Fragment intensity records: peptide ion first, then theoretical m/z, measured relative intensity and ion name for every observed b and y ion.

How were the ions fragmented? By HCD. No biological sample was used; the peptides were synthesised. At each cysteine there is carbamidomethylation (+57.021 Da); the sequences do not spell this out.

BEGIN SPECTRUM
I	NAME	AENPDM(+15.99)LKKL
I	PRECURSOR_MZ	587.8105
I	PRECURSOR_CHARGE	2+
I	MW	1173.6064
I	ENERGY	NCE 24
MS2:
201.0870: 35 b2
260.1969: 23 y2
315.1299: 30 b3
388.2918: 5 y3
430.7491: 9 y7^2
487.7706: 100 y8^2
501.3759: 2 y4
522.2631: 19 b9^2
527.2096: 6 b5
552.2919: 10 y9^2
648.4113: 10 y5
674.2450: 3 b6
763.4382: 4 y6
787.3291: 10 b7
860.4910: 73 y7
915.4241: 12 b8
974.5339: 29 y8
END SPECTRUM

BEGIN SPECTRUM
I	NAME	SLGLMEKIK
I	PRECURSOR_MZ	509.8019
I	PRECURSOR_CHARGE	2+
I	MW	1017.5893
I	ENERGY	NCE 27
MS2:
147.1128: 16 y1
201.1234: 28 b2
258.1448: 19 b3
260.1969: 3 y2
371.2289: 5 b4
381.2331: 2 y6^2
388.2918: 4 y3
409.7439: 27 y7^2
466.2859: 12 y8^2
502.2694: 3 b5
517.3344: 8 y4
648.3749: 31 y5
761.4590: 9 y6
818.4804: 100 y7
872.4910: 7 b8
END SPECTRUM

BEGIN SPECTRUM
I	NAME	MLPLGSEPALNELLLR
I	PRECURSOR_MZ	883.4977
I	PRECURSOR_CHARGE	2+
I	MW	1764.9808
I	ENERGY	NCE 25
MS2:
175.1190: 1 y1
245.1318: 2 b2
288.2030: 1 y2
342.1846: 2 b3
401.2871: 1 y3
455.2686: 1 b4
512.2901: 2 b5
514.3712: 1 y4
519.8190: 1 y9^2
599.3221: 1 b6
643.4138: 1 y5
656.3670: 1 y12^2
712.9090: 1 y13^2
728.3647: 4 b7
757.4567: 1 y6
761.4354: 100 y14^2
817.9774: 3 y15^2
825.4175: 1 b8
870.5407: 1 y7
941.5778: 1 y8
1009.5387: 1 b10
1038.6306: 21 y9
1167.6732: 3 y10
1254.7052: 4 y11
1311.7267: 8 y12
1424.8108: 2 y13
1521.8635: 4 y14
END SPECTRUM

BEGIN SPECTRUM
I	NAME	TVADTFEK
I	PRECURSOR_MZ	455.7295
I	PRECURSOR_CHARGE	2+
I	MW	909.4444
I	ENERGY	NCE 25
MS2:
147.1128: 2 y1
201.1234: 26 b2
272.1605: 1 b3
276.1554: 3 y2
387.1874: 1 b4
405.2056: 2 y7^2
423.2238: 2 y3
524.2715: 8 y4
639.2985: 8 y5
710.3356: 100 y6
809.4039: 4 y7
END SPECTRUM

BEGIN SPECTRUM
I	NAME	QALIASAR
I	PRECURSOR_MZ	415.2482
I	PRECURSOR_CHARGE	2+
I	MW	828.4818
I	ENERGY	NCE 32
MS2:
175.1190: 16 y1
200.1030: 10 b2
246.1561: 4 y2
259.1583: 1 y5^2
313.1870: 9 b3
315.7003: 1 y6^2
333.1881: 21 y3
404.2252: 100 y4
517.3093: 59 y5
630.3933: 58 y6
701.4304: 12 y7
END SPECTRUM

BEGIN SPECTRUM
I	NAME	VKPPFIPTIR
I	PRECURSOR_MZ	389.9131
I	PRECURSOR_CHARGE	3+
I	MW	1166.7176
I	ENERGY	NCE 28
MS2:
175.1190: 6 y1
211.6417: 1 b4^2
228.1707: 2 b2
243.6554: 33 y4^2
285.1759: 2 b5^2
288.2030: 3 y2
300.1974: 1 y5^2
325.2234: 1 b3
341.7180: 1 b6^2
389.2507: 20 y3
390.2444: 8 b7^2
422.2580: 2 y7^2
470.7844: 6 y8^2
486.3035: 100 y4
534.8318: 1 y9^2
569.3446: 19 b5
599.3875: 3 y5
682.4286: 3 b6
746.4559: 1 y6
843.5087: 2 y7
END SPECTRUM

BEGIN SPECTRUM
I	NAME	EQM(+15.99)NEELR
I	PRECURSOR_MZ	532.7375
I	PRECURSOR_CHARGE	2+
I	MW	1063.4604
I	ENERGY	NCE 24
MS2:
175.1190: 67 y1
258.1085: 24 b2
288.2030: 60 y2
404.1869: 69 y6^2
417.2456: 76 y3
468.2162: 13 y7^2
546.2882: 27 y4
660.3311: 100 y5
807.3665: 54 y6
END SPECTRUM

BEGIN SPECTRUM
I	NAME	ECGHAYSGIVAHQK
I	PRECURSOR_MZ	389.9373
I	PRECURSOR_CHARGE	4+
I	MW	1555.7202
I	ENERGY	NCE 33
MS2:
147.1128: 11 y1
206.6188: 9 y3^2
242.1373: 11 y4^2
275.1714: 37 y2
280.4960: 1 y8^3
290.0805: 1 b2
291.6715: 23 y5^2
348.2136: 5 y6^2
376.7243: 6 y7^2
412.2303: 65 y3
420.2403: 7 y8^2
423.2229: 1 y12^3
431.6610: 1 b8^2
483.2674: 100 y4
484.1609: 4 b4
501.7720: 2 y9^2
537.2905: 2 y10^2
582.3358: 90 y5
695.4199: 6 y6
718.2614: 2 b6
752.4413: 8 y7
839.4734: 7 y8
862.3148: 7 b8
975.3989: 1 b9
END SPECTRUM